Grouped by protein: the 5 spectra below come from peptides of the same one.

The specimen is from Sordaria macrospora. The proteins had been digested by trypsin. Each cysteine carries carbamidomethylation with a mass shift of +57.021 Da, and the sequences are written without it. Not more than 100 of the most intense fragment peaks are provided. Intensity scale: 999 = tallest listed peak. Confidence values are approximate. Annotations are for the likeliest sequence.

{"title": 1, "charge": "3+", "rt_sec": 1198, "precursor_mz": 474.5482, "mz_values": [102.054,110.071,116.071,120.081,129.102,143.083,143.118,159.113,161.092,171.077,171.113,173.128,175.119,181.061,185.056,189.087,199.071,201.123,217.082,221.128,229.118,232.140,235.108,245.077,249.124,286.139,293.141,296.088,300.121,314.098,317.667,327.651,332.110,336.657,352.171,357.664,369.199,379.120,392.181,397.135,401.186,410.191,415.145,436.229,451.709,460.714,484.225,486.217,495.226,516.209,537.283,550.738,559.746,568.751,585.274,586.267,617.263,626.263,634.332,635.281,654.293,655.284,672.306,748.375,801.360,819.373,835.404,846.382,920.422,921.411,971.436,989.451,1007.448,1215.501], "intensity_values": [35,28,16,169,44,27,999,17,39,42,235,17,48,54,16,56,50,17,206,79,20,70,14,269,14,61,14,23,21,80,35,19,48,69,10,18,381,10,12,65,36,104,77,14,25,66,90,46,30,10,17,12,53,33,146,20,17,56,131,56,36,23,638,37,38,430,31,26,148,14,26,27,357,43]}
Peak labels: 175.119 -> y(1)+ +R, 232.140 -> y(2)+ +G, 369.199 -> y(3)+ +H, 484.225 -> y(4)+ +D, 585.274 -> y(5)+ +T, 293.141 -> y(5)++, 672.306 -> y(6)+ +S, 336.657 -> y(6)++, 819.373 -> y(7)+ +F, 410.191 -> y(7)++, 920.422 -> y(8)+ +T, 460.714 -> y(8)++, 1007.448 -> y(9)+ +S, 568.751 -> y(10)++ +E, 626.263 -> y(11)++ +D, 171.113 -> b(2)+ +GL, 286.139 -> b(3)+ +D, 352.171 -> y(3)-NH3+, 654.293 -> y(6)-H2O+, 655.284 -> y(6)-NH3+, 327.651 -> y(6)-H2O++, 801.360 -> y(7)-H2O+, 401.186 -> y(7)-H2O++, 451.709 -> y(8)-H2O++, 989.451 -> y(9)-H2O+, 495.226 -> y(9)-H2O++, 559.746 -> y(10)-H2O++, 617.263 -> y(11)-H2O++, 143.118 -> a(2)+, 161.092 -> internal-ST-CO, 171.077 -> internal-ST-H2O, 189.087 -> internal-ST, 199.071 -> internal-ES-H2O, 201.123 -> internal-LD-CO, 217.082 -> internal-ES, 221.128 -> internal-TF-CO, 229.118 -> internal-LD, 235.108 -> internal-FS, 245.077 -> internal-DE, 249.124 -> internal-TF, 314.098 -> internal-DES-H2O, 332.110 -> internal-DES, 102.054 -> immonium E, 110.071 -> immonium H, 120.081 -> immonium F
Candidates, best first:
#1 GLDESTFSTDHGR [99%]

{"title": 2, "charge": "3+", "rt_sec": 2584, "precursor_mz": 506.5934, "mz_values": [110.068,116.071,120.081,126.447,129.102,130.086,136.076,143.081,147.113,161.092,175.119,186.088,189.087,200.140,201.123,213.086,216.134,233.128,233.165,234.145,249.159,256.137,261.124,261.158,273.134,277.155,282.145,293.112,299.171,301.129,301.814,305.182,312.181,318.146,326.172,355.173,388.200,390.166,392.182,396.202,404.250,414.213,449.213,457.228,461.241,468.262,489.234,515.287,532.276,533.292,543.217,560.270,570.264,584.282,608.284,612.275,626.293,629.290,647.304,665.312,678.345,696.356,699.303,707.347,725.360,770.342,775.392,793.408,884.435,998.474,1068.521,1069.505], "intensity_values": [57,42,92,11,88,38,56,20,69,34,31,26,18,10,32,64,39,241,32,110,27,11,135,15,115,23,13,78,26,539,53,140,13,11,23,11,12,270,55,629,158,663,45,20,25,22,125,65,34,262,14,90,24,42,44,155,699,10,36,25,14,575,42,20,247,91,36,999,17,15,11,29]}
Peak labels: 147.113 -> y(1)+ +K, 234.145 -> y(2)+ +S, 305.182 -> y(3)+ +A, 404.250 -> y(4)+ +V, 533.292 -> y(5)+ +E, 696.356 -> y(6)+ +Y, 793.408 -> y(7)+ +P, 301.129 -> b(2)+ +HY, 414.213 -> b(3)+ +I, 256.137 -> b(4)++ +P, 626.293 -> b(5)+ +D, 725.360 -> b(6)+ +V, 129.102 -> y(1)-H2O+, 130.086 -> y(1)-NH3+, 216.134 -> y(2)-H2O+, 515.287 -> y(5)-H2O+, 678.345 -> y(6)-H2O+, 775.392 -> y(7)-H2O+, 388.200 -> y(7)-H2O++, 396.202 -> b(3)-H2O+, 608.284 -> b(5)-H2O+, 707.347 -> b(6)-H2O+, 273.134 -> a(2)+, 213.086 -> internal-PD, 233.128 -> internal-PY-CO, 249.159 -> internal-YI-CO, 261.124 -> internal-PY, 277.155 -> internal-YI, 293.112 -> internal-YE, 326.172 -> internal-IPD, 390.166 -> internal-PYE, 392.182 -> internal-YEV, 489.234 -> internal-YIPD, 560.270 -> internal-PYEVA, 647.304 -> internal-PYEVAS, 136.076 -> immonium Y
Candidates, best first:
#1 HYIPDVPYEVASK [99%]

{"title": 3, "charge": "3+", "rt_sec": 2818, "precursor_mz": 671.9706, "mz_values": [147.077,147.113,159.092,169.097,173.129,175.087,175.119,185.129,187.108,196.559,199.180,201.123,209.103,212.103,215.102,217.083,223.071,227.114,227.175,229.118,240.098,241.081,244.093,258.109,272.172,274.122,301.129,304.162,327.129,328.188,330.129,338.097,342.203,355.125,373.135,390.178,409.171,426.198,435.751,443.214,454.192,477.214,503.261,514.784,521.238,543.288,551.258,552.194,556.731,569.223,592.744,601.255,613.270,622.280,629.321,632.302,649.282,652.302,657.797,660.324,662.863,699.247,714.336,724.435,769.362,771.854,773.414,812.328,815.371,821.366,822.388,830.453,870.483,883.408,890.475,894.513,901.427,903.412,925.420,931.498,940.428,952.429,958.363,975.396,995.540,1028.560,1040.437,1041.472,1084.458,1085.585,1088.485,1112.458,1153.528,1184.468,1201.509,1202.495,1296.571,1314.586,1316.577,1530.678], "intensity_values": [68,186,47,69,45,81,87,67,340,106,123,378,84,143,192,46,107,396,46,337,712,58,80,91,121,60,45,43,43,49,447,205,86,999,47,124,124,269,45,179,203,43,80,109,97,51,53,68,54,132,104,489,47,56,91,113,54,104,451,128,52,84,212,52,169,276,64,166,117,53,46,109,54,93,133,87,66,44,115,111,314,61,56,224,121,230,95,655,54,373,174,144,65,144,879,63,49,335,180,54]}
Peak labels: 227.114 -> y(2)+ +HA, 390.178 -> y(3)+ +Y, 503.261 -> y(4)+ +L, 632.302 -> y(5)+ +E, 769.362 -> y(6)+ +H, 883.408 -> y(7)+ +N, 940.428 -> y(8)+ +G, 1041.472 -> y(9)+ +T, 521.238 -> y(9)++, 1201.509 -> y(10)+ +C, 601.255 -> y(10)++, 1314.586 -> y(11)+ +I, 657.797 -> y(11)++, 714.336 -> y(12)++ +I, 771.854 -> y(13)++ +D, 258.109 -> b(2)+ +EQ, 373.135 -> b(3)+ +D, 209.103 -> y(2)-H2O+, 1184.468 -> y(10)-NH3+, 592.744 -> y(10)-NH3++, 1296.571 -> y(11)-H2O+, 649.282 -> y(11)-NH3++, 240.098 -> b(2)-H2O+, 241.081 -> b(2)-NH3+, 355.125 -> b(3)-H2O+, 454.192 -> b(4)-H2O+, 569.223 -> b(5)-H2O+, 187.108 -> internal-DV-CO, 199.180 -> internal-II-CO, 201.123 -> internal-DI-CO, 215.102 -> internal-DV, 227.175 -> internal-II, 229.118 -> internal-DI, 244.093 -> internal-QD, 274.122 -> internal-IC, 301.129 -> internal-YH, 328.188 -> internal-VDI, 330.129 -> internal-DVD, 342.203 -> internal-DII, 443.214 -> internal-DVDI
Candidates, best first:
#1 EQDVDIICTGNHELYHA [99%]

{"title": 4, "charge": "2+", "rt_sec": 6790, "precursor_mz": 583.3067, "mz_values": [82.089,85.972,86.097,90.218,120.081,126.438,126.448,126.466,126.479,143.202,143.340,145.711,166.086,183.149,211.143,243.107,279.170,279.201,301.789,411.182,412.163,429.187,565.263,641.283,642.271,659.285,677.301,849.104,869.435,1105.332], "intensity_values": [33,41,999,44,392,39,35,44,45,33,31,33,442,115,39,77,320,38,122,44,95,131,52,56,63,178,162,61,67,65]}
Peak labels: 166.086 -> y(1)+ +F, 279.170 -> y(2)+ +L, 243.107 -> b(2)+ +QN, 429.187 -> b(3)+ +W, 677.301 -> b(5)+ +FT, 412.163 -> b(3)-NH3+, 659.285 -> b(5)-H2O+, 869.435 -> b(7)-H2O+, 183.149 -> internal-PI-CO, 211.143 -> internal-PI, 86.097 -> immonium L/I, 120.081 -> immonium F
Candidates, best first:
#1 QNWFTPILF [99%]

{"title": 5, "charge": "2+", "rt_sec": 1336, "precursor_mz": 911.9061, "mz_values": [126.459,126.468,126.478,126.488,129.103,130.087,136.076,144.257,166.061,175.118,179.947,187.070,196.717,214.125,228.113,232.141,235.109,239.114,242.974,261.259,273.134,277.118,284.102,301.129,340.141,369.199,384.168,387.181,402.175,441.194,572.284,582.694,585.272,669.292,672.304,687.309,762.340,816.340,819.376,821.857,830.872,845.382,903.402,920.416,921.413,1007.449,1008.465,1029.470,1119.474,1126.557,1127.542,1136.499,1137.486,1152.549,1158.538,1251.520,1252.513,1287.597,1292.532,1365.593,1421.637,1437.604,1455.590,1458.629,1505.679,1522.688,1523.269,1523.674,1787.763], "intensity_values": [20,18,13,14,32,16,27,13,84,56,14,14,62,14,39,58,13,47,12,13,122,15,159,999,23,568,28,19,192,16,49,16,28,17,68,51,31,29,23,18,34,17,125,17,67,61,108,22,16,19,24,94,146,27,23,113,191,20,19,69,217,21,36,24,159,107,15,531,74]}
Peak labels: 175.118 -> y(1)+ +R, 232.141 -> y(2)+ +G, 369.199 -> y(3)+ +H, 585.272 -> y(5)+ +TD, 672.304 -> y(6)+ +S, 819.376 -> y(7)+ +F, 920.416 -> y(8)+ +T, 1007.449 -> y(9)+ +S, 1136.499 -> y(10)+ +E, 1251.520 -> y(11)+ +D, 1421.637 -> y(13)+ +GL, 1522.688 -> y(14)+ +T, 301.129 -> b(2)+ +YH, 402.175 -> b(3)+ +T, 572.284 -> b(5)+ +GL, 687.309 -> b(6)+ +D, 816.340 -> b(7)+ +E, 1119.474 -> y(10)-NH3+, 821.857 -> y(15)-NH3++, 384.168 -> b(3)-H2O+, 441.194 -> b(4)-H2O+, 669.292 -> b(6)-H2O+, 273.134 -> a(2)+, 235.109 -> internal-FS, 239.114 -> internal-HT, 136.076 -> immonium Y
Candidates, best first:
#1 YHTGLDESTFSTDHGR [99%]

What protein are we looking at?
Calcineurin-like phosphoesterase domain-containing protein (SMACR_01344, A0A8S8ZXE6).

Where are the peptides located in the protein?
EQDVDIICTGNHELYHA (117-133), QNWFTPILF (249-257), YHTGLDESTFSTDHGR (335-350), GLDESTFSTDHGR (338-350), HYIPDVPYEVASK (446-458).

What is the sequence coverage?
The peptides include 55 of the 632 residues of the protein (9%).